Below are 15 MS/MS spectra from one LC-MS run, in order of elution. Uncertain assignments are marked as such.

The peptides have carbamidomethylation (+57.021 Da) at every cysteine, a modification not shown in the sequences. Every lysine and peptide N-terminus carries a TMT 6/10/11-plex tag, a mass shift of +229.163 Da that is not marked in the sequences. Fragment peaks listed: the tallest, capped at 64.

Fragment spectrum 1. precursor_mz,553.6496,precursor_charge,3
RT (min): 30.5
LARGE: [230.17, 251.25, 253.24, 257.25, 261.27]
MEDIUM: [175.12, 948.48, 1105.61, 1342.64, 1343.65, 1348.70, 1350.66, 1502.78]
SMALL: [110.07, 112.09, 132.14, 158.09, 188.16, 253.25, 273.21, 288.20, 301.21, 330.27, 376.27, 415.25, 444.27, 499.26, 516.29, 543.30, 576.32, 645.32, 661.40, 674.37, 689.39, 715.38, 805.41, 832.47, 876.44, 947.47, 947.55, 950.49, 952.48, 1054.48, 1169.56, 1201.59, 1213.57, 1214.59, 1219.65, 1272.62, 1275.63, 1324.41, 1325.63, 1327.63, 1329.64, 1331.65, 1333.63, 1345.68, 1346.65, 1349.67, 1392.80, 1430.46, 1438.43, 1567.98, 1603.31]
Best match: ANQNKENNIR (prob. 0.90)
Peak annotations: imm R-NH3 = 112.09, y_1-NH3 = 158.09, y_1 = 175.12, intact tag = 230.17, a_1 = 273.21, y_2 = 288.20, b_1 = 301.21, b_2 = 415.25, y_4-NH3 = 499.26, y_4 = 516.29, b_3 = 543.30, y_5 = 645.32

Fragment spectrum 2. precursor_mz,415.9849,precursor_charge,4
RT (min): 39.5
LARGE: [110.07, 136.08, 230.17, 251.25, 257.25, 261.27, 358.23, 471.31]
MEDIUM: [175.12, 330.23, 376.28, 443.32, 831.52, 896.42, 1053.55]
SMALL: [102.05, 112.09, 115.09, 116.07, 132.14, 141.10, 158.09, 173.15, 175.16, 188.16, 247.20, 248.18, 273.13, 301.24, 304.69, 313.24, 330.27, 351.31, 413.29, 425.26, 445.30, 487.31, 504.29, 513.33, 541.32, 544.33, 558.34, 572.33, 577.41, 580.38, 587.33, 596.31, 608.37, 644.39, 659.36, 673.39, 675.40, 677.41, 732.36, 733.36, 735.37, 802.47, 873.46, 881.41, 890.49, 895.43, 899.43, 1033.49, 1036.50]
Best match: QLHYNDKER (prob. 0.98)
Peak annotations: imm E = 102.05, imm H = 110.07, imm R-NH3 = 112.09, imm Y = 136.08, y_1-NH3 = 158.09, y_1 = 175.12, intact tag = 230.17, b_3++ = 304.69, a_1 = 330.23, b_1 = 358.23, a_2 = 443.32, b_2 = 471.31, int(KE) = 487.31, a_3 = 580.38, int(NDK) = 587.33, b_3 = 608.37, y_3-NH3 = 644.39, y_5-NH3 = 873.46, y_5 = 890.49, y_6 = 1053.55

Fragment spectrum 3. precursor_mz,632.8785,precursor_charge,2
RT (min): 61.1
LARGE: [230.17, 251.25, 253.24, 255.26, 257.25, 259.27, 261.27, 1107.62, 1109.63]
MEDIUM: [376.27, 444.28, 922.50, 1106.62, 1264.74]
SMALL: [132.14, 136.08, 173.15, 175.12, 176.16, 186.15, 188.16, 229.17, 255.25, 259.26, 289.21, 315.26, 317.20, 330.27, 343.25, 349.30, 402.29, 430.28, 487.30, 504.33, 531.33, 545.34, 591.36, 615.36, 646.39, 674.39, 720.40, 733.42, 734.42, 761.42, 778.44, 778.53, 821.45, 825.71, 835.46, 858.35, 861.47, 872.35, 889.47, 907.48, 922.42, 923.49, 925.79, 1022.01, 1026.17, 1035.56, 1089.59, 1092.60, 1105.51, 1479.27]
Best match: LTTESQK (prob. 0.60); else SLTTEQK (prob. 0.30)
Peak annotations for the first candidate: intact tag = 230.17, a_1 = 315.26, b_1 = 343.25, y_1 = 376.27, y_2-NH3 = 487.30, y_2 = 504.33, b_3 = 545.34, y_3 = 591.36, a_4 = 646.39, b_4 = 674.39, y_4 = 720.40, a_5 = 733.42, b_5 = 761.42, y_5 = 821.45, b_6 = 889.47, y_6 = 922.50, precursor = 1264.74

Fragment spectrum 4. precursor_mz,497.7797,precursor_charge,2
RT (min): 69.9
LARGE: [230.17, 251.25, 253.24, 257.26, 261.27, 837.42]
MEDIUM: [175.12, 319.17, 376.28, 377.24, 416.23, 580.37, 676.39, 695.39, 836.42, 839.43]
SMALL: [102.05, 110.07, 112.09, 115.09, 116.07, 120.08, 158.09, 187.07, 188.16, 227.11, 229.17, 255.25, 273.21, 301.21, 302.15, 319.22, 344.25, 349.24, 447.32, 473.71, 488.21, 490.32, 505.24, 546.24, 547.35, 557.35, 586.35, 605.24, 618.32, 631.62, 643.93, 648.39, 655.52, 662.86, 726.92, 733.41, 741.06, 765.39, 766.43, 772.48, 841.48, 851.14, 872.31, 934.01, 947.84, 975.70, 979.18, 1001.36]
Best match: FIGEGSR (prob. 0.90)
Peak annotations: imm E = 102.05, imm R-NH3 = 112.09, imm F = 120.08, y_1-NH3 = 158.09, y_1 = 175.12, intact tag = 230.17, y_3-NH3 = 302.15, y_3 = 319.17, a_1 = 349.24, b_1 = 377.24, y_5-NH3 = 488.21, b_2 = 490.32, y_5 = 505.24, b_3 = 547.35, y_6 = 618.32, b_4 = 676.39, b_5 = 733.41

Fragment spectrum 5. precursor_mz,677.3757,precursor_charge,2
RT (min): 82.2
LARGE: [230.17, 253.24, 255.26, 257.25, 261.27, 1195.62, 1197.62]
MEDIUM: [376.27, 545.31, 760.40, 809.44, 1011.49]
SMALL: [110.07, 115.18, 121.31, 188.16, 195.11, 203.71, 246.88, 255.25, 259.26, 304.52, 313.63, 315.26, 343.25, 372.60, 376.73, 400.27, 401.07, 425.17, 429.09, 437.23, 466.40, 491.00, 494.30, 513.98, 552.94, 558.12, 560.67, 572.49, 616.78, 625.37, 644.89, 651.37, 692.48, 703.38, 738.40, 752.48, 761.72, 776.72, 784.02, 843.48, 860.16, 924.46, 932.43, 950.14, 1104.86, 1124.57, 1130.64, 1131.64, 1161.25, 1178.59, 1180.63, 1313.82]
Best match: LSDASGSMK (prob. 0.90)
Peak annotations: intact tag = 230.17, a_1 = 315.26, b_1 = 343.25, y_1 = 376.27, b_3 = 545.31, y_4 = 651.37, b_5 = 703.38, y_5 = 738.40, b_6 = 760.40, y_6 = 809.44, y_7 = 924.46, y_8 = 1011.49

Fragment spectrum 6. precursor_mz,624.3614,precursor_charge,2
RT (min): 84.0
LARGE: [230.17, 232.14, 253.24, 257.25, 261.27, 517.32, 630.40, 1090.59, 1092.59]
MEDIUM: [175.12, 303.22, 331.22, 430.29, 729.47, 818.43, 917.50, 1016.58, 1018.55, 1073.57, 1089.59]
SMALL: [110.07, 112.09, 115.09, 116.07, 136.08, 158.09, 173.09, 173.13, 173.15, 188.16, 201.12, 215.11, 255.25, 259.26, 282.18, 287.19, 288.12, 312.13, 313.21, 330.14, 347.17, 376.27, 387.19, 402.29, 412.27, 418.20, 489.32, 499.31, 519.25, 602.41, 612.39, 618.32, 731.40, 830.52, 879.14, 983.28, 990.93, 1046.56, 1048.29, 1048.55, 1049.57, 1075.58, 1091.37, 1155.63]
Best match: TVSIVTADGR (prob. 0.99)
Peak annotations: imm R-NH3 = 112.09, y_1-NH3 = 158.09, int(TA) = 173.09, int(SI-CO) = 173.13, y_1 = 175.12, int(SI) = 201.12, y_2-NH3 = 215.11, intact tag = 230.17, y_2 = 232.14, int(TAD) = 288.12, a_1 = 303.22, y_3-NH3 = 330.14, b_1 = 331.22, y_3 = 347.17, int(VTAD) = 387.19, a_2 = 402.29, b_2-H2O = 412.27, y_4 = 418.20, b_2 = 430.29, a_3 = 489.32, b_3-H2O = 499.31, b_3 = 517.32, y_5 = 519.25, a_4 = 602.41, b_4-H2O = 612.39, y_6 = 618.32, b_4 = 630.40, b_5 = 729.47, y_7 = 731.40, y_8 = 818.43, b_6 = 830.52, y_9 = 917.50, b_8 = 1016.58

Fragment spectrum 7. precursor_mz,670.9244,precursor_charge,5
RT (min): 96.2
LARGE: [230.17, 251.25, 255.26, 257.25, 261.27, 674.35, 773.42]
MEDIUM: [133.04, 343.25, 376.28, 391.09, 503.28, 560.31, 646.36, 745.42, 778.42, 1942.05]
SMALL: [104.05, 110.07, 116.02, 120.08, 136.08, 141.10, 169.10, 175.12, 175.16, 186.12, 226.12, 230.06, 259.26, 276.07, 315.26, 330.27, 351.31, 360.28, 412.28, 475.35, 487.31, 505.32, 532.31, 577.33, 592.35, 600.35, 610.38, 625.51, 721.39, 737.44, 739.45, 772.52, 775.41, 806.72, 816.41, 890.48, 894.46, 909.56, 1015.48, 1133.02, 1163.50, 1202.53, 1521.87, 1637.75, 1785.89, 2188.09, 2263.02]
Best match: ICGNVCDDMDGTEKECDCKK (prob. 0.90)
Peak annotations: imm M = 104.05, imm C(cam) = 133.04, intact tag = 230.17, a_1 = 315.26, b_1 = 343.25, y_1 = 376.28, int(CDD) = 391.09, b_2 = 503.28, a_3 = 532.31, b_3 = 560.31, a_4 = 646.36, b_4 = 674.35, a_5 = 745.42, b_5 = 773.42, y_14+++ = 806.72, b_8 = 1163.50, y_12 = 2188.09

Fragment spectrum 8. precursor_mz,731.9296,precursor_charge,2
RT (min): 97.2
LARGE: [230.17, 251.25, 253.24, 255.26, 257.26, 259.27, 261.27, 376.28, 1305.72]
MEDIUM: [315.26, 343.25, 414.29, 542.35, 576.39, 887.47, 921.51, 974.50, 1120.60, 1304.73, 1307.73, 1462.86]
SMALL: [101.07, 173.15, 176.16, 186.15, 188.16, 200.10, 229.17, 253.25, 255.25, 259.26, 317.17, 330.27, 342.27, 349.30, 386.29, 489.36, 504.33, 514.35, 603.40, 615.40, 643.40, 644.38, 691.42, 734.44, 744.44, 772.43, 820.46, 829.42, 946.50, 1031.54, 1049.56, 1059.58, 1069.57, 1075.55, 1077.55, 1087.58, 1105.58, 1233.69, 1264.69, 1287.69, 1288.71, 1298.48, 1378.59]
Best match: LAQTEDSLK (prob. 0.99)
Peak annotations: imm Q = 101.07, intact tag = 230.17, a_1 = 315.26, b_1 = 343.25, y_1 = 376.28, a_2 = 386.29, b_2 = 414.29, y_2 = 489.36, a_3 = 514.35, b_3 = 542.35, y_3 = 576.39, a_4 = 615.40, b_4 = 643.40, y_4 = 691.42, b_5 = 772.43, y_5 = 820.46, b_6 = 887.47, y_6 = 921.51, a_7 = 946.50, b_7 = 974.50, y_7 = 1049.56, b_8-H2O = 1069.57, b_8 = 1087.58, y_8 = 1120.60, precursor = 1462.86

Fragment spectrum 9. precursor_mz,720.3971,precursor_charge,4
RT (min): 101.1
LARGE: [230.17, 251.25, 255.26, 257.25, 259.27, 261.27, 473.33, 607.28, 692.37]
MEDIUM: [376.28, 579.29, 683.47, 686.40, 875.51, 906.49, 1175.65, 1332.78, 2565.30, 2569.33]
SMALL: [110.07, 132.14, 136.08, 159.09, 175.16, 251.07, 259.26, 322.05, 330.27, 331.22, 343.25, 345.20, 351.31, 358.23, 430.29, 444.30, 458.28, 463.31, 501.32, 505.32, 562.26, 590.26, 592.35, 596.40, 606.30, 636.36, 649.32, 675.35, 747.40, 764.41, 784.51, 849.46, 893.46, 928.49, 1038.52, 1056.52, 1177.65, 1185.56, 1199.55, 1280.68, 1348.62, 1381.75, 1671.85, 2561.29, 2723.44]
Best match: TIEENKKYEYEQMEK (prob. 0.90)
Peak annotations: imm Y = 136.08, intact tag = 230.17, b_1 = 331.22, y_1 = 376.28, b_2 = 444.30, y_2 = 505.32, y_3 = 636.36, y_4 = 764.41, y_5 = 893.46, y_6-H2O = 1038.52, y_6 = 1056.52, y_7 = 1185.56, y_8 = 1348.62

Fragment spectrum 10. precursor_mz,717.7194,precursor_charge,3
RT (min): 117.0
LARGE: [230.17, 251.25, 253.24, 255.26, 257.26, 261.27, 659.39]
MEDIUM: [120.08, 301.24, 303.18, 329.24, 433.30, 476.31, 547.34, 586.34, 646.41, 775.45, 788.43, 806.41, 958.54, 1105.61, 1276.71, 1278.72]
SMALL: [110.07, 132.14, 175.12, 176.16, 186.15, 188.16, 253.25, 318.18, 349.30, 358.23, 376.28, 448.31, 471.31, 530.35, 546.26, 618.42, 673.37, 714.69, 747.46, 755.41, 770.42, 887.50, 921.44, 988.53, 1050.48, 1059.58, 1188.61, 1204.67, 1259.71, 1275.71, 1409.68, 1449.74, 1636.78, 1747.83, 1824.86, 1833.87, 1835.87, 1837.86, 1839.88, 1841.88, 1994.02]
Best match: QLDSAKEDLFNEQR (prob. 0.90)
Peak annotations: imm F = 120.08, y_1 = 175.12, intact tag = 230.17, y_2 = 303.18, b_1 = 358.23, b_2 = 471.31, y_4 = 546.26, b_3 = 586.34, b_4 = 673.37, y_6 = 806.41, y_7 = 921.44, y_8 = 1050.48

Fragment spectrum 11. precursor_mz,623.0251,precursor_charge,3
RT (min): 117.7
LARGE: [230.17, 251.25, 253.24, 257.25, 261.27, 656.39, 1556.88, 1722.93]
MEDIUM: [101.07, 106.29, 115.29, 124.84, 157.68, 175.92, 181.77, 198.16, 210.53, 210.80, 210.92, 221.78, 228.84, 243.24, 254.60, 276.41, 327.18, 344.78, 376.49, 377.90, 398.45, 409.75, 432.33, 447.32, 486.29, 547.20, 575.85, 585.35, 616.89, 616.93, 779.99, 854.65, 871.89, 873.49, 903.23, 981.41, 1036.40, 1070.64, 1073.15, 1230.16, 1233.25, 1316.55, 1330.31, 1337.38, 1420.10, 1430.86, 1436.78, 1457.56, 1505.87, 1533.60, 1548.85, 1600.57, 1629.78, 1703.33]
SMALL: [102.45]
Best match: QQVAPLQATEVANIR (prob. 0.90)
Peak annotations: imm Q = 101.07, intact tag = 230.17, b_2 = 486.29, b_3 = 585.35, b_4 = 656.39, y_8 = 873.49

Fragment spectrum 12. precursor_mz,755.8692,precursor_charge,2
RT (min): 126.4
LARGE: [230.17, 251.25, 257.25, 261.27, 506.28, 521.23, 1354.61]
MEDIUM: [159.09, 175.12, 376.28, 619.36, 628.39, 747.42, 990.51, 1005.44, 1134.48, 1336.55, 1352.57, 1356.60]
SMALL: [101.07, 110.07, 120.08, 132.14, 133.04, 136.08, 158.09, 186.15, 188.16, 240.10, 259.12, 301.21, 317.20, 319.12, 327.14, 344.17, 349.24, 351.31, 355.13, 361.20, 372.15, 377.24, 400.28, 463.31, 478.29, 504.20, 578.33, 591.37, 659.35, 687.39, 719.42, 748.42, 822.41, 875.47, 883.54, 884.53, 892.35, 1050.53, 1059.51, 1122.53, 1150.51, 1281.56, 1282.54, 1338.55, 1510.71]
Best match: FEIQQDCWR (prob. 0.99)
Peak annotations: imm Q = 101.07, imm F = 120.08, imm C(cam) = 133.04, y_1-NH3 = 158.09, imm W = 159.09, y_1 = 175.12, intact tag = 230.17, y_2-NH3 = 344.17, a_1 = 349.24, y_2 = 361.20, int(QQD) = 372.15, b_1 = 377.24, a_2 = 478.29, y_3-NH3 = 504.20, b_2 = 506.28, y_3 = 521.23, a_3 = 591.37, b_3 = 619.36, b_4 = 747.42, b_6 = 990.51

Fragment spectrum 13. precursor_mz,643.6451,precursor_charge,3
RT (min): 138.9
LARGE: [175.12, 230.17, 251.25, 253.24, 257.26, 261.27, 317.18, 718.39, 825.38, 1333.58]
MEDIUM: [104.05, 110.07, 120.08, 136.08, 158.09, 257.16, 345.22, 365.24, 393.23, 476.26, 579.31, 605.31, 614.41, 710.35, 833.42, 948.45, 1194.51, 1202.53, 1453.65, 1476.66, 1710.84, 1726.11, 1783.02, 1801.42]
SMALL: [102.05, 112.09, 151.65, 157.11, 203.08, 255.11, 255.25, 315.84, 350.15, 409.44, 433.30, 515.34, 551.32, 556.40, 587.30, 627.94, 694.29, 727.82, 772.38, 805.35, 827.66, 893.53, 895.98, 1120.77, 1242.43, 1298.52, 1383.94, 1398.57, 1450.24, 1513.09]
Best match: YWMDRDDLEMAVR (prob. 0.99)
Peak annotations: imm E = 102.05, imm M = 104.05, imm R-NH3 = 112.09, imm Y = 136.08, y_1-H2O = 157.11, y_1-NH3 = 158.09, y_1 = 175.12, int(MA) = 203.08, intact tag = 230.17, y_2-NH3 = 257.16, y_3 = 345.22, a_1 = 365.24, b_1 = 393.23, y_4 = 476.26, a_2 = 551.32, b_2 = 579.31, y_5-H2O = 587.30, y_5 = 605.31, b_3 = 710.35, y_6 = 718.39, b_4 = 825.38, y_7 = 833.42, y_8 = 948.45, b_7-NH3 = 1194.51, y_11-NH3 = 1333.58, b_9 = 1453.65

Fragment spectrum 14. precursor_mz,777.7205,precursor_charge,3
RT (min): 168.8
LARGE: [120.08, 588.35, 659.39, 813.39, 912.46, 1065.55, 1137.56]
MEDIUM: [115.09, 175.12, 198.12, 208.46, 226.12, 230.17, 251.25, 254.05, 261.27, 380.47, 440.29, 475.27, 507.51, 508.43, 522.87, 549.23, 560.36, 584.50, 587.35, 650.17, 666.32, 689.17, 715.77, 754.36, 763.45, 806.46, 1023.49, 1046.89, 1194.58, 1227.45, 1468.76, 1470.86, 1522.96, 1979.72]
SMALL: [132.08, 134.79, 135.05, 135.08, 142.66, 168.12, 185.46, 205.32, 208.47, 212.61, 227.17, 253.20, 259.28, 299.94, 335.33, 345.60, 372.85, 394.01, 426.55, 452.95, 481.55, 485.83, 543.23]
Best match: GTSIAFGSDEPQVFSEFQR (prob. 0.99)
Peak annotations: imm F = 120.08, y_1 = 175.12, int(PQ-CO) = 198.12, int(PQ) = 226.12, intact tag = 230.17, b_3 = 475.27, a_4 = 560.36, b_4 = 588.35, b_5 = 659.39, y_5 = 666.32, b_6 = 806.46, y_6 = 813.39, y_7 = 912.46, y_8-NH3 = 1023.49, b_9 = 1065.55, y_9 = 1137.56, b_10 = 1194.58

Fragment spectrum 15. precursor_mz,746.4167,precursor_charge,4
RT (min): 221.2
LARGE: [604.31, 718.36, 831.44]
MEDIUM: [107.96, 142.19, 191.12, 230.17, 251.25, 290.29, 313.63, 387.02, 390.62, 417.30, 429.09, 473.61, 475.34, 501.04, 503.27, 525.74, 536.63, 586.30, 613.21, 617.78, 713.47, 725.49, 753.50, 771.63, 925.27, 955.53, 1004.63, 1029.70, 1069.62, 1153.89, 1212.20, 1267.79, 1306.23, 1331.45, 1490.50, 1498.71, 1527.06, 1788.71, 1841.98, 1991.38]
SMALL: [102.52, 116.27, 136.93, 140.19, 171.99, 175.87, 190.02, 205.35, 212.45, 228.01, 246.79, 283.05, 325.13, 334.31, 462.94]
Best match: DTGTNILSSVDDIQLLLDDHIVK (prob. 0.90)
Peak annotations: intact tag = 230.17, y_2 = 475.34, b_3 = 503.27, b_4-H2O = 586.30, b_4 = 604.31, b_5 = 718.36, y_4 = 725.49, b_6 = 831.44

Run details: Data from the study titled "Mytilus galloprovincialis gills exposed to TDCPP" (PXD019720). Sample from Mytilus galloprovincialis. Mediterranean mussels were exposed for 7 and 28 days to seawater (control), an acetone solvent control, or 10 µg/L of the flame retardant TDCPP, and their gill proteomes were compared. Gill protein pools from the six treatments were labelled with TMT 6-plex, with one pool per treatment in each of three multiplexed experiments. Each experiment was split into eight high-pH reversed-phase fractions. The sample: run type: fraction series; material: gills; mixed conditions: control, solvent control (acetone) and TDCPP 10 µg/L at 7 and 28 days; extract: high pH reversed-phase peptide fraction; fraction: fraction 4. The protease here was trypsin. Spectra were acquired on LTQ Orbitrap Elite.